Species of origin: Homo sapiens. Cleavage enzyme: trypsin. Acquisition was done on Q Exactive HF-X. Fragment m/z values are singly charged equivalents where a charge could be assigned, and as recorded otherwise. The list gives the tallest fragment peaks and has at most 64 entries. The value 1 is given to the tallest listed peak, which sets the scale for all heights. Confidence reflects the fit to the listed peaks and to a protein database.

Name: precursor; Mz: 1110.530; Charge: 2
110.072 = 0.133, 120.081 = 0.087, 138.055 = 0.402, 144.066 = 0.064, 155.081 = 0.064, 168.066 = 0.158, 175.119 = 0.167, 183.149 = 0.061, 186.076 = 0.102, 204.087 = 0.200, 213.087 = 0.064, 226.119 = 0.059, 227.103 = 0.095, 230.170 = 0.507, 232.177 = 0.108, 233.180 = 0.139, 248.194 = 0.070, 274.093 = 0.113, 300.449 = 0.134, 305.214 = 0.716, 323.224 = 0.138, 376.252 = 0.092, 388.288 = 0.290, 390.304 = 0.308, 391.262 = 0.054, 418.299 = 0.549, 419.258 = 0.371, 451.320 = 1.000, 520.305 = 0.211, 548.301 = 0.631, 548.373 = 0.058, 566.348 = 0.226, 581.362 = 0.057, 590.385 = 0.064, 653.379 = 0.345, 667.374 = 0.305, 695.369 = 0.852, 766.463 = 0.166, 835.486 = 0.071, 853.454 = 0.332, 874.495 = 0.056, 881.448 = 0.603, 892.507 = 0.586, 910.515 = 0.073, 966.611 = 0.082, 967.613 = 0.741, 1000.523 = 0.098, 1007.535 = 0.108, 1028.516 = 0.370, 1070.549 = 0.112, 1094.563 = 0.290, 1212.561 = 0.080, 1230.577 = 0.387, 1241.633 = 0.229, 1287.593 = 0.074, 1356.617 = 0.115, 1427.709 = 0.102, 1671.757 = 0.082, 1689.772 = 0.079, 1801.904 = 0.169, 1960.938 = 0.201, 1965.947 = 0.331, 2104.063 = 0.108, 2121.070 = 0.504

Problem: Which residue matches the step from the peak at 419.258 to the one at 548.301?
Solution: The spacing of 129.043 matches glutamate (E), whose residue mass is 129.043.

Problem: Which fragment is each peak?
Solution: {"120.081": "imm. F", "305.214": "tag ion", "391.262": "a1", "419.258": "b1", "451.320": "y1", "520.305": "a2", "548.301": "b2", "566.348": "y2", "653.379": "y3", "667.374": "a3", "695.369": "b3", "766.463": "y4", "835.486": "y5-H3PO4", "853.454": "a4", "881.448": "b4", "892.507": "y6-H3PO4", "1000.523": "a5", "1007.535": "y7-H3PO4", "1028.516": "b5", "1094.563": "y8-H3PO4", "1212.561": "b7-H2O", "1230.577": "b7", "1241.633": "y9-H3PO4", "1287.593": "b8", "1356.617": "b9-H3PO4", "1427.709": "y10-H3PO4", "1671.757": "b12-H3PO4"}

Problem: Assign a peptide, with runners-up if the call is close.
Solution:
1. [TMTpro]-NEFWFSDGS[Phospho]LSDK[TMTpro], 0.99